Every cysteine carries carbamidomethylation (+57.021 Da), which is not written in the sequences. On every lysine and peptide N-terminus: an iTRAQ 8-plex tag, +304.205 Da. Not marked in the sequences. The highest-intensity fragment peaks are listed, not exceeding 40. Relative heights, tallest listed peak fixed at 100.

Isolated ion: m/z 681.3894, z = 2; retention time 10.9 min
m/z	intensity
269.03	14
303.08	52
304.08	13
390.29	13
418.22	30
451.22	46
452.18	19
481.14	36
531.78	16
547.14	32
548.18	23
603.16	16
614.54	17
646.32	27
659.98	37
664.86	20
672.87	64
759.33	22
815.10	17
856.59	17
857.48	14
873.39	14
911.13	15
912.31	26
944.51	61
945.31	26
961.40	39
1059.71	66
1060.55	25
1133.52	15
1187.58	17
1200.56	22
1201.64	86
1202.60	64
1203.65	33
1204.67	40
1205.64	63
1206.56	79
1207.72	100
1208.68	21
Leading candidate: IEVLNGEQR (0.99)
Elemental formula: C51[13C]7H100N17[15N]O19
Share of listed intensity explained: 30%
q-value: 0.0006
Protein: Transcription elongation factor SPT5 (SPT5, P27692)
Residues: 540-548
Protein's organism: Saccharomyces cerevisiae
Neutral mass: 1360.764 Da
Residues whose order the peaks leave open: G6-E7
Peak labels:
  303.08 y(2)
  390.29 a(1)
  418.22 b(1)
  547.14 b(2)
  603.16 y(5)
  646.32 b(3)
  759.33 b(4)
  873.39 b(5)
  944.51 y(8)
  945.31 y(8) M+1
  1059.71 b(7)
  1060.55 b(7) M+1
  1187.58 b(8)

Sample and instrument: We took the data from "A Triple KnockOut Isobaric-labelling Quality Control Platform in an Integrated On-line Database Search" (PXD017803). Sample from Saccharomyces cerevisiae. Protease used: trypsin. The technique used to fragment the peptides was CID. The fragment scans are low resolution (about ±0.5 m/z).